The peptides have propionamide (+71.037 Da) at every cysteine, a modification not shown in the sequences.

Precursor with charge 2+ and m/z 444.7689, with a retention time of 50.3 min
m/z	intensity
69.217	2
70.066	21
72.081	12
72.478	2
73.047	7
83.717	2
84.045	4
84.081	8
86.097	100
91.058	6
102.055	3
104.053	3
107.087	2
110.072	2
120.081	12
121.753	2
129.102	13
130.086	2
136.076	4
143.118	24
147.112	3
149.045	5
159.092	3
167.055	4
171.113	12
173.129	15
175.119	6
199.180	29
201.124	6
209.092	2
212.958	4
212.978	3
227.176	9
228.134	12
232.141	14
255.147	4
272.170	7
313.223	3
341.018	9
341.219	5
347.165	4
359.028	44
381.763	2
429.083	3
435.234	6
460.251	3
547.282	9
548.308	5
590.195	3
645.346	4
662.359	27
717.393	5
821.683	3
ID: ILNLYPR
Chance of being right: 98%
Elemental formula: C42H69N11O10 | Monoisotopic mass: 887.5229 Da | Explained intensity: 48% | Cleavages seen: 5 of 6 | Species: Bos taurus | Order not fixed by the main ion series: none
What each peak is: imm P at 70.066; imm L/I at 86.097; imm Y at 136.076; y1 at 175.119; a2 at 199.180; b2 at 227.176; int. LN at 228.134; y2-NH3 at 255.147; y2 at 272.170; a3 at 313.223; b3 at 341.219; y3 at 435.234; y4 at 548.308; y5-NH3 at 645.346; y5 at 662.359

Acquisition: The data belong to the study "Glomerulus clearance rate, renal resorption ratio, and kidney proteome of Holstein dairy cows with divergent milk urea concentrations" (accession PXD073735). The biological source of the sample is Bos taurus. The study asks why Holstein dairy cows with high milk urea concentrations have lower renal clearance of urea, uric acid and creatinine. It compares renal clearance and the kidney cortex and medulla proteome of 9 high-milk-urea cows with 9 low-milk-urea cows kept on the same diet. Recorded for this sample: strain: German Holstein; material: kidney cortex and medulla; medium: total mixed ration, 15% crude protein. Enzymatic digestion was performed using trypsin. The instrument used was Q Exactive HF.